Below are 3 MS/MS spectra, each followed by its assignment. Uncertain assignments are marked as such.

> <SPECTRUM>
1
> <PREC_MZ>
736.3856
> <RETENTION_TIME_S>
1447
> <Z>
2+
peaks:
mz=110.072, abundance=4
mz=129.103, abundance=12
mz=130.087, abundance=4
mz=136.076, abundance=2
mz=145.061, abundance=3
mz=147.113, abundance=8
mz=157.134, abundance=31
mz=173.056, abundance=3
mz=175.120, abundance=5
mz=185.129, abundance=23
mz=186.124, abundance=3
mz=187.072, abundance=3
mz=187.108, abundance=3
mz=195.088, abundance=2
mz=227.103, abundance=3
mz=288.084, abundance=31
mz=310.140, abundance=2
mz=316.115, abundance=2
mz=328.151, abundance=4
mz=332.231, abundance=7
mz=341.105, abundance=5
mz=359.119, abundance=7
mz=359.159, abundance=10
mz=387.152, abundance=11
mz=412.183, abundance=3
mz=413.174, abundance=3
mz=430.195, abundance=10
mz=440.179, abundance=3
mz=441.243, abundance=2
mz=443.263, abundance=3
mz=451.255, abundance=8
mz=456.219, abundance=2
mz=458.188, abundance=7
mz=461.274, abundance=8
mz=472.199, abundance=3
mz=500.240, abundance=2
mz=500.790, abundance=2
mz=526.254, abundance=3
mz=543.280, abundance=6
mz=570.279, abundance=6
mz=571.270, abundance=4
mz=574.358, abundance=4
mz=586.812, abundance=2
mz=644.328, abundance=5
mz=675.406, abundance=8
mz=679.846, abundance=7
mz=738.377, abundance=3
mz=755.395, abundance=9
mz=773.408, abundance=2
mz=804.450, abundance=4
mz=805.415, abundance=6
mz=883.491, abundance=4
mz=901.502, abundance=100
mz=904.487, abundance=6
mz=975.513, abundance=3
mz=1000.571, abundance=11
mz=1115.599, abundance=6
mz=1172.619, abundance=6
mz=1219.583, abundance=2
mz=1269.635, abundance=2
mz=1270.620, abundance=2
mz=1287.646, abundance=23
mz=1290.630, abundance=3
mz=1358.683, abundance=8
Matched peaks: 147.113 [y1 +K], 332.231 [y3 +GK], 461.274 [y4 +E], 574.358 [y5 +I], 675.406 [y6 +T], 804.450 [y7 +E], 901.502 [y8 +P], 451.255 [y8 2+], 1000.571 [y9 +V], 500.790 [y9 2+], 1115.599 [y10 +D], 1172.619 [y11 +G], 586.812 [y11 2+], 1287.646 [y12 +N[Deamidated]], 644.328 [y12 2+], 1358.683 [y13 +A], 679.846 [y13 2+], 185.129 [b2 +IA], 571.270 [b6], 129.103 [y1-H2O], 130.087 [y1-NH3], 443.263 [y4-H2O], 883.491 [y8-H2O], 1269.635 [y12-H2O], 1270.620 [y12-NH3], 157.134 [a2], 543.280 [a6], 145.061 [N[Deamidated]G-CO internal], 173.056 [N[Deamidated]G internal], 186.124 [GK internal], 187.072 [AN[Deamidated] internal], 227.103 [PE internal], 288.084 [N[Deamidated]GD internal], 310.140 [PET-H2O internal], 328.151 [PET internal], 359.119 [AN[Deamidated]GD internal], 387.152 [N[Deamidated]GDV internal], 570.279 [PETIE internal]
Best candidate: IAN[Deamidated]GDVPETIEGKK
Confidence in the match: 50%
Other contenders: IAN[Deamidated]GDVPETLEGKK (50%)

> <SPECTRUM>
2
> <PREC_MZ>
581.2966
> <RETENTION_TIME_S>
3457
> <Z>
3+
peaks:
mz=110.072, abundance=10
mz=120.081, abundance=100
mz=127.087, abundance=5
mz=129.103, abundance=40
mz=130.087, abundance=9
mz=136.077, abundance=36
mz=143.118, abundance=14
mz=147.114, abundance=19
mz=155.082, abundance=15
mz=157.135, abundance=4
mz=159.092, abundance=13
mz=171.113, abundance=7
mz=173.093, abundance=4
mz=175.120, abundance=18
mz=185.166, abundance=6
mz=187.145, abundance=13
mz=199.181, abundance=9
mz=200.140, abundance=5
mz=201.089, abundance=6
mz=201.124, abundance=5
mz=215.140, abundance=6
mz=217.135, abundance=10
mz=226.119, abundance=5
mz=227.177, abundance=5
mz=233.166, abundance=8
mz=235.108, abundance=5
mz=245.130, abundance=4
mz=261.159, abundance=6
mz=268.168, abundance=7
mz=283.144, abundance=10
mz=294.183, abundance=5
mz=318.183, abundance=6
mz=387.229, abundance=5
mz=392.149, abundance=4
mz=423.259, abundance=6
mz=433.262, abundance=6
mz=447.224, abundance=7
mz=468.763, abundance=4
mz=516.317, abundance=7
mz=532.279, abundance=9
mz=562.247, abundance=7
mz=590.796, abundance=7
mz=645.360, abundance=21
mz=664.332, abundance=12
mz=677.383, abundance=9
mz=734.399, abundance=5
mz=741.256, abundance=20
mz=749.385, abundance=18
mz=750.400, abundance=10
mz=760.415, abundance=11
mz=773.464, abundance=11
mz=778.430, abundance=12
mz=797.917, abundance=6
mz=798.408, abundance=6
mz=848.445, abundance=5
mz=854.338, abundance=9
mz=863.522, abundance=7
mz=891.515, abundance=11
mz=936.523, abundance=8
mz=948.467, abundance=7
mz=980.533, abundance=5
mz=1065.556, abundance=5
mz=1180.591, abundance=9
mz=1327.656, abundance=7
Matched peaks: 175.120 [y1 +R], 516.317 [y4 +ELV], 645.360 [y5 +E], 773.464 [y6 +K], 387.229 [y6 2+], 936.523 [y7 +Y], 468.763 [y7 2+], 1065.556 [y8 +E], 1180.591 [y9 +D], 590.796 [y9 2+], 1327.656 [y10 +F], 664.332 [y10 2+], 749.385 [y12 2+ +GL], 797.917 [y13 2+ +P], 532.279 [y13 3+], 245.130 [b2 +FP], 217.135 [a2], 127.087 [PG-CO internal], 143.118 [GL-CO internal], 155.082 [PG internal], 171.113 [GL internal], 233.166 [LF-CO internal], 261.159 [LF internal], 268.168 [PGL internal], 318.183 [GLF internal], 392.149 [FDE internal], 120.081 [Imm-F], 136.077 [Imm-Y]
Best candidate: FPGLFDEYKEELVR
Confidence in the match: 75%
Other contenders: -

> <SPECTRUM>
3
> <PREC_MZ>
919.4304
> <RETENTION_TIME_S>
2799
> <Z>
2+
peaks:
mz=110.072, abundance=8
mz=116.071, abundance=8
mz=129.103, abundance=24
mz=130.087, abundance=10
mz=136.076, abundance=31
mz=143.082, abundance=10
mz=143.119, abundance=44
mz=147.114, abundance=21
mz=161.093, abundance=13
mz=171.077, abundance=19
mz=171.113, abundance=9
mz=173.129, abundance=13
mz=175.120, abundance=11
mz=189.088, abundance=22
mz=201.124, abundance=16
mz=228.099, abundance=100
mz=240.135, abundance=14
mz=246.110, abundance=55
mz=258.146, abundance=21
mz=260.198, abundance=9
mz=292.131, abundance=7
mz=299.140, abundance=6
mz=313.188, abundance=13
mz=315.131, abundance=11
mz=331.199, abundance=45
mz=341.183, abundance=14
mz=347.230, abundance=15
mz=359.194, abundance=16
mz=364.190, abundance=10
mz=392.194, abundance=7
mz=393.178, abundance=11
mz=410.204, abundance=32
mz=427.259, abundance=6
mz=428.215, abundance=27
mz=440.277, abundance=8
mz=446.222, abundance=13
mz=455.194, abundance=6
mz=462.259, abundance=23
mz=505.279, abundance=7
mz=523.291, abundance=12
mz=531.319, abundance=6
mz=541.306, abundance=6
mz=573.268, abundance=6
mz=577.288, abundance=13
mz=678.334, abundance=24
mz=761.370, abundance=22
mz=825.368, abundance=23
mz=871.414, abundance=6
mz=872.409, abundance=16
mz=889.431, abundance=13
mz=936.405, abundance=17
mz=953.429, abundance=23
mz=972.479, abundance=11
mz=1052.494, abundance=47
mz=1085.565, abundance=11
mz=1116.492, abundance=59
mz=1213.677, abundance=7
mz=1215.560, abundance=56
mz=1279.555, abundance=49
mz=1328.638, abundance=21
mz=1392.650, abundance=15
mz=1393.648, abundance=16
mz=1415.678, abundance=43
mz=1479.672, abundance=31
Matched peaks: 147.114 [y1 +K], 260.198 [y2 +L], 347.230 [y3 +S], 462.259 [y4 +D], 577.288 [y5 +D], 678.334 [y6 +T], 825.368 [y7 +M[Oxidation]], 953.429 [y8 +Q], 1116.492 [y9 +Y], 1279.555 [y10 +Y], 1392.650 [y11 +L], 1479.672 [y12 +S], 189.088 [b2 +ST], 246.110 [b3 +G], 359.194 [b4 +I], 446.222 [b5 +S], 129.103 [y1-H2O], 130.087 [y1-NH3], 761.370 [y7-CH4SO], 889.431 [y8-CH4SO], 936.405 [y8-NH3], 1052.494 [y9-CH4SO], 1215.560 [y10-CH4SO], 1328.638 [y11-CH4SO], 1415.678 [y12-CH4SO], 171.077 [b2-H2O], 228.099 [b3-H2O], 341.183 [b4-H2O], 428.215 [b5-H2O], 541.306 [b6-H2O], 161.093 [a2], 331.199 [a4], 143.119 [GI-CO internal], 171.113 [GI internal], 173.129 [IS-CO internal], 201.124 [IS internal], 240.135 [GIS-H2O internal], 258.146 [GIS internal], 292.131 [YQ internal], 364.190 [SLY internal], 455.194 [YYQ internal], 136.076 [Imm-Y], 1393.648 [y11 M+1]
Best candidate: STGISLYYQM[Oxidation]TDDSLK
Confidence in the match: 75%
Other contenders: -

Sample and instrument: Digest: trypsin. Fragmentation mode: HCD.